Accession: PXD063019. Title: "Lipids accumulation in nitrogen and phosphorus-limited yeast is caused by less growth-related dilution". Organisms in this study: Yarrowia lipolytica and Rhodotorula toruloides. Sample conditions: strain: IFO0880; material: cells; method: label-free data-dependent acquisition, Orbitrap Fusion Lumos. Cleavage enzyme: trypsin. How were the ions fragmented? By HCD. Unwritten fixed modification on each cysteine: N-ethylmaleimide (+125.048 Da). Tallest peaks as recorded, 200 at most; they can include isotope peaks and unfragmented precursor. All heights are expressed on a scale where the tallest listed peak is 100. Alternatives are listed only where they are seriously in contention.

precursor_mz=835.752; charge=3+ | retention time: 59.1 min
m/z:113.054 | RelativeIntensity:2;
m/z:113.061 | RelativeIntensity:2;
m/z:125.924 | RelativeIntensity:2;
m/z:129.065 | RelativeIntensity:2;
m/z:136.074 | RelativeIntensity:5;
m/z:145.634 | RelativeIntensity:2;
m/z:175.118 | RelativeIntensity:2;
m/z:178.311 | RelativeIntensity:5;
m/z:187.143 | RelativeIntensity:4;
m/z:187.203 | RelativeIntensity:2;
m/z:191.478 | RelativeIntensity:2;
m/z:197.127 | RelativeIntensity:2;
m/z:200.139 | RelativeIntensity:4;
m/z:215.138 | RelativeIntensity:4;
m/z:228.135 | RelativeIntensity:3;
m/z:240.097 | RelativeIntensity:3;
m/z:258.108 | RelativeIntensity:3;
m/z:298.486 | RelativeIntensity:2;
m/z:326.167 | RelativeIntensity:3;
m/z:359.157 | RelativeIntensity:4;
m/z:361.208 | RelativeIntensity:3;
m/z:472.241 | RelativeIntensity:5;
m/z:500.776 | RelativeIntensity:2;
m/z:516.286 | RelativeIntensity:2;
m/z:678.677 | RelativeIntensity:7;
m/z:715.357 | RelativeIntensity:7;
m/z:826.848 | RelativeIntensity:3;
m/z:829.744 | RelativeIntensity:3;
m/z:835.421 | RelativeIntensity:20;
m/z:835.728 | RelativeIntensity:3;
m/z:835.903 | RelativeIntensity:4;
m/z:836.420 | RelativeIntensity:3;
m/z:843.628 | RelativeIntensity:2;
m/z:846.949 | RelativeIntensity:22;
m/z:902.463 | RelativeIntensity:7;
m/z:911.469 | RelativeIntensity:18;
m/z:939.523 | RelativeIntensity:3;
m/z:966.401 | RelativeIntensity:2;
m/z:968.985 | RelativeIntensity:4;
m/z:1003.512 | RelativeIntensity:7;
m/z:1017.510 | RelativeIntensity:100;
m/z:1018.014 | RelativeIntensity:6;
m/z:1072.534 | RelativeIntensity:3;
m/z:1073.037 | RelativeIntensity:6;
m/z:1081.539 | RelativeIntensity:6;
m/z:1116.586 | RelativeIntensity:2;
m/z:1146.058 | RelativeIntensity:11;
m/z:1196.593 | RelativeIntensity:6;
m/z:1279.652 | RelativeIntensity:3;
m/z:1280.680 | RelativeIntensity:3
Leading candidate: ITEQPDEPEELREPGPSELALR 90%
Chemical formula: C107H173N29O40
Calculated monoisotopic mass: 2504.2395 Da
Explained intensity: 68%
Backbone bonds with an ion: 9 of 21
Order not fixed by the main ion series: P8-E13, P14-L21
Assigned peaks: y18^2+ = 1017.51, y15^2+ = 846.95, y16^2+ = 911.47, y20^2+ = 1146.06, y16-H2O^2+ = 902.46, y19-NH3^2+ = 1073.04, y19^2+ = 1081.54, y21^2+ = 1196.59, y18^2+ M+1 = 1018.01, b4 = 472.24, int(TEQ) = 359.16, a2 = 187.14, b2 = 215.14, y17^2+ = 968.99, int(EQ-H2O) = 240.10, y19-H2O^2+ = 1072.53, b3-H2O = 326.17, precursor-H2O^3+ = 829.74, y9 = 939.52, int(EQ) = 258.11, y1 = 175.12, b2-H2O = 197.13